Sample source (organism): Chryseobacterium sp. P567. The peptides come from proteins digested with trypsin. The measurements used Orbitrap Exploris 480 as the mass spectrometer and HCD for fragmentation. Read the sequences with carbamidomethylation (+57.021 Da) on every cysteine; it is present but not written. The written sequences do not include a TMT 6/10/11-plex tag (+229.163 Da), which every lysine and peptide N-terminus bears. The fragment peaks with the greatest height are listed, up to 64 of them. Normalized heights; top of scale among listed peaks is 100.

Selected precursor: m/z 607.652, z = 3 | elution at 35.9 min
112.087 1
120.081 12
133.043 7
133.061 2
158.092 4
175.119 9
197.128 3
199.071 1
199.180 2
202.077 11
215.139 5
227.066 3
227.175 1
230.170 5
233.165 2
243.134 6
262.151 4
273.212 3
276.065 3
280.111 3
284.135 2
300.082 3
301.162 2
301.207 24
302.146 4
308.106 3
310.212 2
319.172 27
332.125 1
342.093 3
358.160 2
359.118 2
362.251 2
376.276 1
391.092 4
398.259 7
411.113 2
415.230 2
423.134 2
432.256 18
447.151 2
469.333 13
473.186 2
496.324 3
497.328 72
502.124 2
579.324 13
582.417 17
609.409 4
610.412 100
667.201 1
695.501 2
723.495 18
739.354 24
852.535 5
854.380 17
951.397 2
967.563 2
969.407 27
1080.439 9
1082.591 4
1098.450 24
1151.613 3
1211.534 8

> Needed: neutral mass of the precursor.
1819.934 Da, which is the difference m/z − 1.00728 multiplied by 3.

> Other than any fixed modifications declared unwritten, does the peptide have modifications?
Negative.

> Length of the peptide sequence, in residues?
14 amino acid residues.

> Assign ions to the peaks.
610.412 b4
497.328 b3
969.407 y8
319.172 y3
1098.450 y9
301.207 b1
739.354 y6
723.495 b5
432.256 y4
854.380 y7
582.417 a4
579.324 y5
469.333 a3
120.081 imm F
175.119 y1
1080.439 y9-H2O
1211.534 y10
398.259 b2
133.043 imm C(cam)
243.134 internal IE
230.170 cleaved tag
215.139 internal IE-CO
852.535 b6
391.092 internal DDC
302.146 y3-NH3
1082.591 b8
158.092 y1-NH3
262.151 y2
273.212 a1
276.065 internal DC
197.128 internal PV
280.111 internal CF-CO
308.106 internal CF
199.180 internal II-CO
358.160 internal IED
951.397 y8-H2O
415.230 y4-NH3
301.162 y3-H2O
695.501 a5
310.212 internal PVI
473.186 internal IEDD
967.563 b7
423.134 internal DCF
227.175 internal II
112.087 imm R-NH3

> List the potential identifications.
APVIIEDDCFIGSR, 99%

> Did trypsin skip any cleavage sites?
Count: 0.